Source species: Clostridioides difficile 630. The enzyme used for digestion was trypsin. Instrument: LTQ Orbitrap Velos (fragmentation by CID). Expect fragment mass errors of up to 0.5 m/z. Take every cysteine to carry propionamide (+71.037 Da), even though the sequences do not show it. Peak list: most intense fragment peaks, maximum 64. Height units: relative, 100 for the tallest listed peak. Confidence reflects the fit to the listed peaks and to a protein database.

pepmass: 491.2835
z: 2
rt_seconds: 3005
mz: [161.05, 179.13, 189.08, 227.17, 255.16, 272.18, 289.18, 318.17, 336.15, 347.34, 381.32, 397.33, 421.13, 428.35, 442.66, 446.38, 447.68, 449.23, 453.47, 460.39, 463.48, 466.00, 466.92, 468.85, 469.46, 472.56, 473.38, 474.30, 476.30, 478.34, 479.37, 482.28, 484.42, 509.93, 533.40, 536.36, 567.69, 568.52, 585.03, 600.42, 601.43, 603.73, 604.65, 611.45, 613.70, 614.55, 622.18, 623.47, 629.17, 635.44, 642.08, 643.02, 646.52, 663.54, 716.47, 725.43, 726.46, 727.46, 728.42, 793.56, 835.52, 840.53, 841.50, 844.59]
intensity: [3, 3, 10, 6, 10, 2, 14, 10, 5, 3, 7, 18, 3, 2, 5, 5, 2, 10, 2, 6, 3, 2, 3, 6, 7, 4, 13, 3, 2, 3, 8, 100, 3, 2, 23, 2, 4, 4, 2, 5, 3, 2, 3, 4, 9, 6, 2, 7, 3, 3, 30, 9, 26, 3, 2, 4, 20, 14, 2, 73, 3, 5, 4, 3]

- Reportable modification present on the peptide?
  No reportable modification.

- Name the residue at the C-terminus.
  Lysine [K].

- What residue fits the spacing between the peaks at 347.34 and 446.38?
  The gap is 99.04, which matches valine (V), residue mass 99.07.

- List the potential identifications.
  STFLSVVTK
Assignment confidence: 99%

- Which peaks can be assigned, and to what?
  347.34 y3+
446.38 y4+
533.40 y5+
646.52 y6+
793.56 y7+
397.33 y7++
189.08 b2+
336.15 b3+
449.23 b4+
536.36 b5+
635.44 b6+
835.52 b8+
428.35 y4-H2O+
318.17 b3-H2O+
716.47 b7-H2O+
161.05 a2+
482.28 parent-H2O++

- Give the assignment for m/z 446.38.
  The peak at m/z 446.38 is y4+: the last 4 residues (VVTK), charge 1+.

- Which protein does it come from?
  GTPase Obg (obg, Q18B27), residues 172 to 180.